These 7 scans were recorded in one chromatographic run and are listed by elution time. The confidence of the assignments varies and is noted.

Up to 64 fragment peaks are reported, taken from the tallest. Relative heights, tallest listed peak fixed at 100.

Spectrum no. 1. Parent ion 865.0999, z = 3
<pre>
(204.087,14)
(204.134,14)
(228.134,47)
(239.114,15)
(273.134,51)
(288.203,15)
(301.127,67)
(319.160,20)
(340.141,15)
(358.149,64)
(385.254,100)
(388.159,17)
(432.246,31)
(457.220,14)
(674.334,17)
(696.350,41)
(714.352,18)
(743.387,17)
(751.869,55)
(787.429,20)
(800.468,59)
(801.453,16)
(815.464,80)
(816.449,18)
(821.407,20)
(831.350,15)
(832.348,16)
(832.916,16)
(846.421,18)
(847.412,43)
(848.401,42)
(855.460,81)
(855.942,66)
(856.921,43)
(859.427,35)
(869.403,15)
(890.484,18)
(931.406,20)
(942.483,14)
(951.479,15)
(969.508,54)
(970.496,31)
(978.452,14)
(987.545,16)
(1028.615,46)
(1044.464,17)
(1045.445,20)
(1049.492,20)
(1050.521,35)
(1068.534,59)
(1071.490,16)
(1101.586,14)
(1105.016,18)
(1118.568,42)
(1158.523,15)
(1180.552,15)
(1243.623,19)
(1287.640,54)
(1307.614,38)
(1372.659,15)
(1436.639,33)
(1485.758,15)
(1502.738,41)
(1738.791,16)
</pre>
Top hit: GYHVHVQEVSEETKNQLNDPIR isolated at M+1
Posterior probability: 90%
Could also be: none
Theoretical neutral mass: 2591.2728 Da
Order not shown by the fragments: G1-H3, H5-Q7, E8-K14, Q16-D19, I21-R22
Fragment ions: 288.20 (y2), 340.14 (b3-H2O), 358.15 (b3), 385.25 (y3), 457.22 (b4), 821.41 (b7), 855.46 (y7), 869.40 (b15 2+), 969.51 (y8), 1068.53 (y18 2+)

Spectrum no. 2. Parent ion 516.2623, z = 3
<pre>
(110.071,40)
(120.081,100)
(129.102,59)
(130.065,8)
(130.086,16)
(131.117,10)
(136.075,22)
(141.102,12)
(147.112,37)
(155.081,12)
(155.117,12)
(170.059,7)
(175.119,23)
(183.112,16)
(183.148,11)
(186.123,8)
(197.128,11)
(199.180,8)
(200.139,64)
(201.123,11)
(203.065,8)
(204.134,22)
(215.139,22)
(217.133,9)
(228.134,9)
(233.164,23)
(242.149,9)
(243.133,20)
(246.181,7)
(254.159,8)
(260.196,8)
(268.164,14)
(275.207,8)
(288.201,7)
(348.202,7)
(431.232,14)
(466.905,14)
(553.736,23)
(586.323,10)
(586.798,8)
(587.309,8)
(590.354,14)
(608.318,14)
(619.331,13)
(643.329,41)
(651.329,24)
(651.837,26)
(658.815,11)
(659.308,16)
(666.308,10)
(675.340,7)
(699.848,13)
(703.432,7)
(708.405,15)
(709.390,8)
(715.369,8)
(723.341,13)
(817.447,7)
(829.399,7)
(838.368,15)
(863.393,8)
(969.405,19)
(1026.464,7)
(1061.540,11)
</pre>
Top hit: FPGLLSHQESM[Oxidation]VGK isolated at M+1
Posterior probability: 70%
Could also be: FP[Oxidation]GLLSHQESMVGK isolated at M+1 [10%]; none of these [20%]
Fragment ions for the leading candidate: 110.07 (imm. H), 120.08 (imm. F), 129.10 (y1-H2O), 130.09 (y1-NH3), 147.11 (y1), 186.12 (y2-H2O), 204.13 (y2), 217.13 (a2), 268.16 (int PGL), 466.91 (y13 3+), 619.33 (y12-CH4SO 2+), 651.33 (y12 2+), 666.31 (y6), 699.85 (y13 2+)

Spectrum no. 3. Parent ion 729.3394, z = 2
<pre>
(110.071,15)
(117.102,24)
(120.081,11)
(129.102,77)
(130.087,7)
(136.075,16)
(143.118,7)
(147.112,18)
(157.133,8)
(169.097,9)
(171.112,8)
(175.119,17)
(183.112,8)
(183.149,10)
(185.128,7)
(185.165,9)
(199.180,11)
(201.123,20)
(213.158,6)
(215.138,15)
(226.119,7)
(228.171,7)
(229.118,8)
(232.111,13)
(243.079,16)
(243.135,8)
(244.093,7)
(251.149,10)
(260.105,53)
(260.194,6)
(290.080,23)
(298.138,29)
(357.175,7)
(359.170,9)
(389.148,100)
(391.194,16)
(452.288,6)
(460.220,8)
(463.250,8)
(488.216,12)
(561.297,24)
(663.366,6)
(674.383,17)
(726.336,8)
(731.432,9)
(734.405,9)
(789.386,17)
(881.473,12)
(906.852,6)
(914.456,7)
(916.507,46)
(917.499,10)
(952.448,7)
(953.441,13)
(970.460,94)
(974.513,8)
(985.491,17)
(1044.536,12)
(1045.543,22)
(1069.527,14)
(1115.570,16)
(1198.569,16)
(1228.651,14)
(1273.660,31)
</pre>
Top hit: VC[Carbamidomethyl]EVPFNSTNKY
Posterior probability: 80%
Could also be: none of these [20%]
Fragment ions: 120.08 (imm. F), 136.08 (imm. Y), 232.11 (a2), 260.11 (b2), 359.17 (int PFN), 389.15 (b3), 460.22 (a4), 488.22 (b4), 726.34 (y6), 952.45 (y8-H2O), 953.44 (y8-NH3), 970.46 (y8), 1069.53 (y9), 1198.57 (y10)

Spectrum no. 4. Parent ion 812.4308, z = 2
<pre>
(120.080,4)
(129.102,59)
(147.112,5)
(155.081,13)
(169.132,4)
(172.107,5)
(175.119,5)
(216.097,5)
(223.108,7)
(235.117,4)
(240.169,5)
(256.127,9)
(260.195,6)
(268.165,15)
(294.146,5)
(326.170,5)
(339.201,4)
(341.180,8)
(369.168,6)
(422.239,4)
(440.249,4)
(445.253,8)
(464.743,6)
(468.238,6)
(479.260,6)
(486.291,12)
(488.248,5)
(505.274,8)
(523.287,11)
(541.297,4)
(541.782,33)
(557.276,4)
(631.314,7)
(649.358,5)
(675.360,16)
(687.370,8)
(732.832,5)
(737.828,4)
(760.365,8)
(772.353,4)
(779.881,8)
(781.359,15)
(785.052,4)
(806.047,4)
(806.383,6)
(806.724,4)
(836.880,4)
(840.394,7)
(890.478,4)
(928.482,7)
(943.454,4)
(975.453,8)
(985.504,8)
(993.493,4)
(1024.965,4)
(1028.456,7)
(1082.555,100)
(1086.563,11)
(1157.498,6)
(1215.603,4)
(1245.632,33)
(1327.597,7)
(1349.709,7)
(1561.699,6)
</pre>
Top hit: ATTPGLPGPTVADAQAR isolated at M+1
Posterior probability: 90%
Could also be: none
Theoretical neutral mass: 1621.8424 Da
Species: Nasonia vitripennis
Order not shown by the fragments: A1-T3, P4-L6, P9-V11, A12-D13, A14-A16
Fragment ions: 155.08 (b2-H2O), 175.12 (y1), 256.13 (b3-H2O), 268.17 (int PGL), 422.24 (int PGLPG), 445.25 (y4), 464.74 (y9 2+), 523.29 (b6-H2O), 541.30 (b6), 541.78 (y11 2+), 631.31 (y6), 675.36 (y14 2+), 928.48 (y9), 985.50 (y10), 1082.56 (y11), 1349.71 (y14)

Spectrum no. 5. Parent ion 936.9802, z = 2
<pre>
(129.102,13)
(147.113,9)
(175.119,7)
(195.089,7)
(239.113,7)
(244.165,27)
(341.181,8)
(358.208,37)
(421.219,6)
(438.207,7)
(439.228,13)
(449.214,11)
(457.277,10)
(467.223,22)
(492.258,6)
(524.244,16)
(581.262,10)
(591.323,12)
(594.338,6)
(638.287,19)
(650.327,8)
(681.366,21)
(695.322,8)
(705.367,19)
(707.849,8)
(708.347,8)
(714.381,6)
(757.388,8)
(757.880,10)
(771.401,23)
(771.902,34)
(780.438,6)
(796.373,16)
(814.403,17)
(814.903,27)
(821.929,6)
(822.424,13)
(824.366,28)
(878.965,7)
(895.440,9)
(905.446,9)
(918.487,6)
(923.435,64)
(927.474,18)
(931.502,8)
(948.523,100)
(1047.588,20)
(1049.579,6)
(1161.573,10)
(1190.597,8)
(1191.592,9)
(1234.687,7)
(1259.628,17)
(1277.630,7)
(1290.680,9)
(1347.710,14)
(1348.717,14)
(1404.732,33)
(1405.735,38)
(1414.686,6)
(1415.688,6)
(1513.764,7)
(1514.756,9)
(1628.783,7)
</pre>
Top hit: DLTHGGGWVPAVSHVNPK isolated at M+2
Posterior probability: 99%
Could also be: none
Theoretical neutral mass: 1869.9486 Da
Order not shown by the fragments: D1-L2, P10-A11
Fragment ions: 129.10 (y1-H2O), 147.11 (y1), 195.09 (int HG), 239.11 (int TH), 244.17 (y2), 341.18 (y3-NH3), 358.21 (y3), 438.21 (int SHVN), 439.23 (a4), 449.21 (b4-H2O), 457.28 (y4), 467.22 (b4), 492.26 (int PAVSH), 524.24 (b5), 581.26 (b6), 591.32 (int PAVSHV), 594.34 (y5), 638.29 (b7), 681.37 (y6), 707.85 (b14 2+), 708.35 (b14 2+ isotope), 757.39 (b15 2+), 771.40 (y15 2+), 771.90 (y15 2+ isotope), 780.44 (y7), 796.37 (a8), 814.40 (b16 2+), 814.90 (b16 2+ isotope), 821.93 (y16 2+), 822.42 (y16 2+ isotope), 824.37 (b8), 895.44 (a9), 923.44 (b9), 927.47 (parent-NH3 2+), 931.50 (y9-NH3), 948.52 (y9), 1047.59 (y10), 1190.60 (b12), 1191.59 (b12 isotope), 1259.63 (b13-H2O), 1277.63 (b13), 1290.68 (y12), 1347.71 (y13), 1348.72 (y13 isotope), 1404.73 (y14), 1405.74 (y14 isotope), 1414.69 (b14), 1415.69 (b14 isotope), 1513.76 (b15), 1514.76 (b15 isotope)

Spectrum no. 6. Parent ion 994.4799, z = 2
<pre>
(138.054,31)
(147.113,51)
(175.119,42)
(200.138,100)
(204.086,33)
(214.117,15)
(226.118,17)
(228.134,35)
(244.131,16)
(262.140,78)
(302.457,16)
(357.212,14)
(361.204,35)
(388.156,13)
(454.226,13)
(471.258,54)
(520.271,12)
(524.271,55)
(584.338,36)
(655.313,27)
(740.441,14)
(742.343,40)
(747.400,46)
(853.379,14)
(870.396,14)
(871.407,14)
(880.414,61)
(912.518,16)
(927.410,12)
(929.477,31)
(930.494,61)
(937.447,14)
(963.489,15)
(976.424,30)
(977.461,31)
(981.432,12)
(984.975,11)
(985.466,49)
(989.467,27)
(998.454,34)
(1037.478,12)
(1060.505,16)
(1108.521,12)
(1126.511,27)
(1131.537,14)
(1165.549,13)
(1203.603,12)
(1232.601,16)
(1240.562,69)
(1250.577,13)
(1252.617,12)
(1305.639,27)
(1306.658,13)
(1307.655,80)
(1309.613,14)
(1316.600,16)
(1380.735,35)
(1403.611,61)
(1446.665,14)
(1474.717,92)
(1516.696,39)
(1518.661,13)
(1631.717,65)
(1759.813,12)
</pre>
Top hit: NLKDLYNQQQSMYVDK isolated at M+1
Posterior probability: 99%
Could also be: none
Theoretical neutral mass: 1985.9517 Da
Species: Nasonia vitripennis
Order not shown by the fragments: N1-L2
Fragment ions: 147.11 (y1), 200.14 (a2), 228.13 (b2), 244.13 (y2-H2O), 262.14 (y2), 357.21 (int LKD), 361.20 (y3), 454.23 (b4-NH3), 471.26 (b4), 520.27 (int KDLY), 524.27 (y4), 584.34 (b5), 655.31 (y5), 742.34 (y6), 747.40 (b6), 853.38 (y7-NH3), 870.40 (y7), 871.41 (y14-H2O 2+), 880.41 (y14 2+), 981.43 (y8-NH3), 984.98 (parent-H2O 2+), 985.47 (parent-NH3 2+), 998.45 (y8), 1108.52 (y9-H2O), 1126.51 (y9), 1240.56 (y10), 1403.61 (y11), 1446.67 (b12-NH3), 1516.70 (y12), 1631.72 (y13), 1759.81 (y14)

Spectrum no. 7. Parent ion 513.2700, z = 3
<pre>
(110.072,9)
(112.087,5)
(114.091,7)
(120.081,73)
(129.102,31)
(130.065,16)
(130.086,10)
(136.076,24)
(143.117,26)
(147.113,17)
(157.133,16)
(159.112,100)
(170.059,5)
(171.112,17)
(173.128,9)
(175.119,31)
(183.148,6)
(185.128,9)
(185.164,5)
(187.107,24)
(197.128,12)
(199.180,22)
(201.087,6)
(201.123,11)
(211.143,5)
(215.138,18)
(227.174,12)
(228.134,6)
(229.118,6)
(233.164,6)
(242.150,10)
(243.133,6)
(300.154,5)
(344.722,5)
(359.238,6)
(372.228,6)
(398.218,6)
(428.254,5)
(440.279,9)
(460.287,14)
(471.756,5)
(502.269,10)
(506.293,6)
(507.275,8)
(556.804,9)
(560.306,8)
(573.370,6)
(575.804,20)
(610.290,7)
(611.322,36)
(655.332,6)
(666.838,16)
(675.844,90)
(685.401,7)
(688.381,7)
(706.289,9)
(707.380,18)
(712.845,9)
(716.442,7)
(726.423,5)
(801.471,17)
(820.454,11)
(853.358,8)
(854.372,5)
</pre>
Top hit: SVEAFMEEAIVRR isolated at M+1
Posterior probability: 99%
Could also be: none
Theoretical neutral mass: 1535.7766 Da
Species: Nasonia vitripennis
Order not shown by the fragments: S1-V2, M6-E7, E8-R12
Fragment ions: 112.09 (imm. R-NH3), 120.08 (imm. F), 157.13 (int AI-CO), 159.11 (a2), 175.12 (y1), 185.13 (int AI), 187.11 (b2), 201.09 (int EA), 201.12 (int VE-CO), 229.12 (int VE), 300.15 (int VEA), 372.23 (y6 2+), 502.27 (y8 2+), 575.80 (y9 2+), 611.32 (y10 2+), 666.84 (y11-H2O 2+), 675.84 (y11 2+), 726.42 (y6-NH3)

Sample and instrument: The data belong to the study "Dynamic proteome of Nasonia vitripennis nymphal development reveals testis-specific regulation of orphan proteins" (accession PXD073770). The sample material stems from Nasonia vitripennis. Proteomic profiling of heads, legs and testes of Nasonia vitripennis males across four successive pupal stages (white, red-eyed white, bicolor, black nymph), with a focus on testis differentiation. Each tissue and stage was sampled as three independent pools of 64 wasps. Peptides were generated by digestion with trypsin. Measurements were performed with Q Exactive HF as the instrument.